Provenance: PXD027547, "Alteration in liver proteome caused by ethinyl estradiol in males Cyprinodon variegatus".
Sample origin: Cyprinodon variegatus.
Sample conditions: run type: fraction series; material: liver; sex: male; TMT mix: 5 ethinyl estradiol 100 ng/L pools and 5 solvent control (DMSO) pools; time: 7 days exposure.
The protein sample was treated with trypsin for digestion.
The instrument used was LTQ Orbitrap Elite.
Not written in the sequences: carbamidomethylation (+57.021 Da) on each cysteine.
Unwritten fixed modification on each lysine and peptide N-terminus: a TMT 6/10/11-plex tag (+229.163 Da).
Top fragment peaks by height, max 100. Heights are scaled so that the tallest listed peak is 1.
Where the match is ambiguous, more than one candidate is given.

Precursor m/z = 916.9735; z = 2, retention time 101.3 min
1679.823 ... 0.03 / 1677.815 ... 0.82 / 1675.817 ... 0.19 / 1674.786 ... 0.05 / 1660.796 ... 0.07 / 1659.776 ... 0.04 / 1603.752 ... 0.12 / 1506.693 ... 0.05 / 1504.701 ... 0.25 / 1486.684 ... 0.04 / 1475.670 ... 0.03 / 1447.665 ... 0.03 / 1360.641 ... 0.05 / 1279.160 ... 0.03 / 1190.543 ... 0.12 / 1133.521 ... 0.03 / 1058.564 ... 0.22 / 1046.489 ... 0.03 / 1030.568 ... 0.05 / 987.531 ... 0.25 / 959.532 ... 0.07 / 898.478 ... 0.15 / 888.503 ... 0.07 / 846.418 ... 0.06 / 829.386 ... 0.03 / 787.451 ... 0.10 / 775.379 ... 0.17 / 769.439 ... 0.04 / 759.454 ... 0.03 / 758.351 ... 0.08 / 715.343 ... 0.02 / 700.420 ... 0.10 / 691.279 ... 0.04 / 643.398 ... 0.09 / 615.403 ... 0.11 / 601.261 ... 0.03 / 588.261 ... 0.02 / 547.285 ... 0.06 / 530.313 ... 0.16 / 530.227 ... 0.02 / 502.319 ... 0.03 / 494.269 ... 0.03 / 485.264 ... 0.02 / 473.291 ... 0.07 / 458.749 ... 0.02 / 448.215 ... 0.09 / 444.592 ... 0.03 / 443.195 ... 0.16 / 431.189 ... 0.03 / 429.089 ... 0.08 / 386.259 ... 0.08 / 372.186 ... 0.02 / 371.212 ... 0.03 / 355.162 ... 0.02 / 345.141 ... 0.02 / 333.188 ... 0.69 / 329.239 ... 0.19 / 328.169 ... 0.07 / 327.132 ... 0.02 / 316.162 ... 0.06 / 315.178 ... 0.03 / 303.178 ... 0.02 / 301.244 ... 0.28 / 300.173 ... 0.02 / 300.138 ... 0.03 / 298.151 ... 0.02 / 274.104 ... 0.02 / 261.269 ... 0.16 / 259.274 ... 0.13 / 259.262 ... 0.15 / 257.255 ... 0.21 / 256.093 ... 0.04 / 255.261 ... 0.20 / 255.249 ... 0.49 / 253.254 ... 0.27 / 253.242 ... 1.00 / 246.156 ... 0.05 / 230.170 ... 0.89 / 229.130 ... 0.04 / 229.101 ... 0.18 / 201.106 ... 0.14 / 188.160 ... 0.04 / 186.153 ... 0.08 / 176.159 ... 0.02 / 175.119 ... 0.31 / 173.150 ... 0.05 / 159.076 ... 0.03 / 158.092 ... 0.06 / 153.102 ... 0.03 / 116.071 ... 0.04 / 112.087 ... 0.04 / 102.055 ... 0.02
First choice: VGSGLGSEAAPMVDSAR
Probability: 75%
Other contenders: something else, probability 25%
Fragment annotation: 175.119 -> y1; 246.156 -> y2; 333.188 -> y3; 448.215 -> y4; 547.285 -> y5; 775.379 -> y7; 846.418 -> y8; 1046.489 -> y10; 1133.521 -> y11; 1190.543 -> y12; 1360.641 -> y14; 1504.701 -> y16; 329.239 -> b1; 386.259 -> b2; 473.291 -> b3; 530.313 -> b4; 643.398 -> b5; 700.420 -> b6; 787.451 -> b7; 987.531 -> b9; 1058.564 -> b10; 158.092 -> y1-NH3; 229.130 -> y2-NH3; 315.178 -> y3-H2O; 316.162 -> y3-NH3; 431.189 -> y4-NH3; 758.351 -> y7-NH3; 829.386 -> y8-NH3; 715.343 -> y15-H2O^2; 1486.684 -> y16-H2O; 769.439 -> b7-H2O; 898.478 -> b8-H2O; 301.244 -> a1; 502.319 -> a4; 615.403 -> a5; 759.454 -> a7; 959.532 -> a9; 1030.568 -> a10; 256.093 -> GSE-H2O internal; 274.104 -> GSE internal; 300.138 -> APM internal; 328.169 -> PMV internal; 345.141 -> GSEA internal; 443.195 -> PMVD internal; 530.227 -> PMVDS internal; 601.261 -> PMVDSA internal; 102.055 -> Imm-E; 112.087 -> Imm-R-NH3; 230.170 -> whole tag